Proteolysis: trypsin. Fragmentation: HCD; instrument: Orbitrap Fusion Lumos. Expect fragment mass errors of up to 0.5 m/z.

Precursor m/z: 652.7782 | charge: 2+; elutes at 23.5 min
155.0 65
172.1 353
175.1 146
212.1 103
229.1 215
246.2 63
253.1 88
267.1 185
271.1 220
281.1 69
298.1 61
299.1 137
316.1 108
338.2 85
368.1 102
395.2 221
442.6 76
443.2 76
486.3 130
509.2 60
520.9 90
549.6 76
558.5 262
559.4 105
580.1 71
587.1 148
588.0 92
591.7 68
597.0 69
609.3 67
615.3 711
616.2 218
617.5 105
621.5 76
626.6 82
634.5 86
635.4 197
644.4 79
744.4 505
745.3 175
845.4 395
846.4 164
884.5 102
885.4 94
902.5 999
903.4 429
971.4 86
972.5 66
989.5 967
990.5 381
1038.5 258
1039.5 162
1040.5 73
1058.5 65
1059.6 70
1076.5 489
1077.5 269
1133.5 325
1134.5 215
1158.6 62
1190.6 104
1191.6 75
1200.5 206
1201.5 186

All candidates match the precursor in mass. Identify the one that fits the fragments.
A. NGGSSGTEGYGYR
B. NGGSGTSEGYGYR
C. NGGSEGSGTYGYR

A. Count the b and y ions that match: 15 for A, 13 for B and 11 for C.

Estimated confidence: near certain
Assignments: 155.0 (b2-NH3), 172.1 (b2), 175.1 (y1), 212.1 (b3-NH3), 229.1 (b3), 298.1 (b4-H2O), 299.1 (b4-NH3), 316.1 (b4), 338.2 (y2), 395.2 (y3), 443.2 (b6-NH3), 558.5 (y11-H2O²⁺ or y4), 615.3 (y5), 616.2 (y5 M+1), 744.4 (y6), 745.3 (y6 M+1), 845.4 (y7), 846.4 (y7 M+1), 884.5 (y8-H2O), 902.5 (y8), 903.4 (y8 M+1), 971.4 (y9-H2O), 989.5 (y9), 990.5 (y9 M+1), 1058.5 (y10-H2O), 1059.6 (y10-NH3), 1076.5 (y10), 1077.5 (y10 M+1), 1133.5 (y11), 1134.5 (y11 M+1), 1190.6 (y12), 1191.6 (y12 M+1)